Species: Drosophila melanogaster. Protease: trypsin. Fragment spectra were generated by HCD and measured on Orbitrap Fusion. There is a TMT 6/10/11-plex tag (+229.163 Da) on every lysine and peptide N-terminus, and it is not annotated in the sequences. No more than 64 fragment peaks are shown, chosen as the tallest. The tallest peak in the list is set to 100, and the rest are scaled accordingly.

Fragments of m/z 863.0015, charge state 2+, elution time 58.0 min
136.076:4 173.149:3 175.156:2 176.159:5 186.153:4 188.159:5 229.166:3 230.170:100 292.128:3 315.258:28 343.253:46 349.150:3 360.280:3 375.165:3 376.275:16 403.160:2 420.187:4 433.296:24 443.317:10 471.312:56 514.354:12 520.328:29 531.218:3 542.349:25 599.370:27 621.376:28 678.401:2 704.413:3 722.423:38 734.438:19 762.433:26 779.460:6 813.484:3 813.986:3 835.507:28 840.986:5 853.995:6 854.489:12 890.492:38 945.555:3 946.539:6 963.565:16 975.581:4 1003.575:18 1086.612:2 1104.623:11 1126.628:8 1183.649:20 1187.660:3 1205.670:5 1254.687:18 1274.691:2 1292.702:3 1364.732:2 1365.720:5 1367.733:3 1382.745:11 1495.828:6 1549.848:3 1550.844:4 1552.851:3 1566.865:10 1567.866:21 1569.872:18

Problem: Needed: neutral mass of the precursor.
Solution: 1723.988 Da = 2 × (m/z − 1.00728).

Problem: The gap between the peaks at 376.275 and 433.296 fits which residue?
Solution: Gap: 57.021 | Match: glycine (G) | Residue mass: 57.021

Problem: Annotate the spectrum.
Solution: 376.28 is y1 | 433.30 is y2 | 520.33 is y3 | 621.38 is y4 | 722.42 is y5 | 835.51 is y6 | 963.57 is y7 | 1126.63 is y8 | 1183.65 is y9 | 1254.69 is y10 | 1382.75 is y11 | 343.25 is b1 | 471.31 is b2 | 542.35 is b3 | 599.37 is b4 | 762.43 is b5 | 890.49 is b6 | 1003.58 is b7 | 1104.62 is b8 | 1205.67 is b9 | 1292.70 is b10 | 704.41 is y5-H2O | 945.56 is y7-H2O | 946.54 is y7-NH3 | 1364.73 is y11-H2O | 1365.72 is y11-NH3 | 1086.61 is b8-H2O | 1187.66 is b9-H2O | 1274.69 is b10-H2O | 315.26 is a1 | 443.32 is a2 | 514.35 is a3 | 734.44 is a5 | 975.58 is a7 | 854.00 is prec-H2O++ | 854.49 is prec-NH3++ | 292.13 is internal YQ | 349.15 is internal GYQ | 420.19 is internal QAGY | 136.08 is immonium Y | 230.17 is intact tag

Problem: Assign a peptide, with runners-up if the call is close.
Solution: LQAGYQLTTSGK
Certainty: secure, 99%
Alternatives: none close

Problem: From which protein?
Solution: Coatomer subunit alpha (alphaCOP, O77285), residues 1020 to 1031.

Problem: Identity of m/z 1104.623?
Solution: The ion observed at m/z 1104.623 is b8. It represents the first 8 residues (LQAGYQLT), charge 1+.

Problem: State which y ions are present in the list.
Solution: y1, y2, y3, y4, y5, y6, y7, y8, y9, y10 and y11.